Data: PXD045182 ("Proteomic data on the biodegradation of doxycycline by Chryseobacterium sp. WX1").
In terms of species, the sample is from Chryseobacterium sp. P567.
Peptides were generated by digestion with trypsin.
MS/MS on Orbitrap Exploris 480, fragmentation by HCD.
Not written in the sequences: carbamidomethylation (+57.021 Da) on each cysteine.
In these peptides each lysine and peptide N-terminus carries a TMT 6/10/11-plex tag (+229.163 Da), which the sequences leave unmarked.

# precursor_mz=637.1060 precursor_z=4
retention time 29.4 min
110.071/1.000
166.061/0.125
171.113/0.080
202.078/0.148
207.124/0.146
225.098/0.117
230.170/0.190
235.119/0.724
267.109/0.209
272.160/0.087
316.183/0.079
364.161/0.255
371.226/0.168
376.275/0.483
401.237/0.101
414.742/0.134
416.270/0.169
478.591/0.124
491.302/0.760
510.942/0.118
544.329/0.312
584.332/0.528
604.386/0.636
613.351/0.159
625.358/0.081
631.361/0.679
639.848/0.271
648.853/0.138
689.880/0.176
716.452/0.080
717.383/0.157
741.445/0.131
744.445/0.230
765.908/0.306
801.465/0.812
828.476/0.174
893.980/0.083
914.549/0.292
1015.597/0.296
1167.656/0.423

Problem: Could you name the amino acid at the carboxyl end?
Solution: Lysine, i.e. K.

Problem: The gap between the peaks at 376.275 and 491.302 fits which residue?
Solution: Delta = 115.027; match: aspartate (D) (residue mass 115.027).

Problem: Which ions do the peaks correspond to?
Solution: 110.071 is imm(H); 801.465 is b6; 491.302 is y2; 235.119 is PH internal; 631.361 is b4; 604.386 is y3; 584.332 is y8²⁺; 376.275 is y1; 1167.656 is y8; 544.329 is b3; 765.908 is y11²⁺; 1015.597 is b8; 914.549 is b7; 639.848 is y9-H2O²⁺; 364.161 is PHE internal; 744.445 is b5; 267.109 is HE internal; 230.170 is whole tag; 689.880 is b11²⁺; 828.476 is y5; 416.270 is b2; 371.226 is y4²⁺; 613.351 is b4-H2O; 717.383 is y10²⁺; 207.124 is PH-CO internal; 648.853 is y9²⁺; 414.742 is y5²⁺; 741.445 is y4; 478.591 is y10³⁺; 510.942 is y11³⁺; 225.098 is SH internal; 272.160 is GLT internal; 893.980 is b15-H2O²⁺; 625.358 is b10²⁺; 171.113 is IG internal; 716.452 is a5

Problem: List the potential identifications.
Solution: SVQSIGLTPHEPLESHIDK - high, 99%

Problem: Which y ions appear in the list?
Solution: y1, y2, y3, y4, y5, y8, y9, y10 and y11.

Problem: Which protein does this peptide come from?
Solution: Ribosome-associated translation inhibitor RaiA (EU348_02205, A0A411DI38, Chryseobacterium indologenes), residues 4 to 22.

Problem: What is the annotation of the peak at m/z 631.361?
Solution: The peak at m/z 631.361 belongs to b4, i.e. the first 4 residues (SVQS), charge 1+.

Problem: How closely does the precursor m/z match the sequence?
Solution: Against the calculated m/z of 637.1061, the error is -0.2 ppm.